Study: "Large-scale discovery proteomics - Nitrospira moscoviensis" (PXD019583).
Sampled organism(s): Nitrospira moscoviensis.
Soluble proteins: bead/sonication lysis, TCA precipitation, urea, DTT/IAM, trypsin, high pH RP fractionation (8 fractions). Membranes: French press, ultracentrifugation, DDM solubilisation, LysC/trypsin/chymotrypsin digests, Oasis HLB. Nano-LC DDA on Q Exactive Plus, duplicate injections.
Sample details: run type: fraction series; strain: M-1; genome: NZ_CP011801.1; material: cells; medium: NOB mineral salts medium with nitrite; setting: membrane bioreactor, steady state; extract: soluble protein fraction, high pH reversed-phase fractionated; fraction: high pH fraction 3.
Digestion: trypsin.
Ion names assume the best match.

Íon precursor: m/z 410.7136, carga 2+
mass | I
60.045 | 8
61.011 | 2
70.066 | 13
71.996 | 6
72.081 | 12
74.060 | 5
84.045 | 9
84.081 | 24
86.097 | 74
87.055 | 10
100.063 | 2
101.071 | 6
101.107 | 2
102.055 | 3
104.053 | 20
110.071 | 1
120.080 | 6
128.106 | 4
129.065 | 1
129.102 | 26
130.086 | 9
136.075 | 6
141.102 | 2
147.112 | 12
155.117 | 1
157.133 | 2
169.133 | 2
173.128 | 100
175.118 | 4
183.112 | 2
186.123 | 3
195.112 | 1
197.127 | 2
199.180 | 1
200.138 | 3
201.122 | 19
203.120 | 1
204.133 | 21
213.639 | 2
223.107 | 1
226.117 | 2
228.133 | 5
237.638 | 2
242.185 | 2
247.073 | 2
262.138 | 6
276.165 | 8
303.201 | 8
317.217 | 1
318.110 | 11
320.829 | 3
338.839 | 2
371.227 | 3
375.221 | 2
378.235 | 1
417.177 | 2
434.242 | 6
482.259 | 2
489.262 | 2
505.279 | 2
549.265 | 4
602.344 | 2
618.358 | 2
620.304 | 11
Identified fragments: a1 = 60.045 | imm(V) = 72.081 | imm(K-NH3) = 84.081 | imm(L/I) = 86.097 | imm(K) = 101.107 | imm(M) = 104.053 | y1-H2O = 129.102 | y1-NH3 = 130.086 | y1 = 147.112 | a2 = 173.128 | b2-H2O = 183.112 | y2-H2O = 186.123 | b2 = 201.122 | y2 = 204.133 | internal DM = 247.073 | y3 = 303.201 | internal ADM = 318.110 | internal ADMV = 417.177 | y4 = 434.242 | y5 = 549.265 | y6 = 620.304
Putative IDs:
#1 SLADMVGK, 0.99
Calculated mass: 819.4160 Da
Error: -4.1 ppm
Matched intensity: 72%
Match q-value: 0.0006
Taxon: Nitrospira moscoviensis
Measured neutral mass: 819.413 Da
Residues the ladder does not order: S1-L2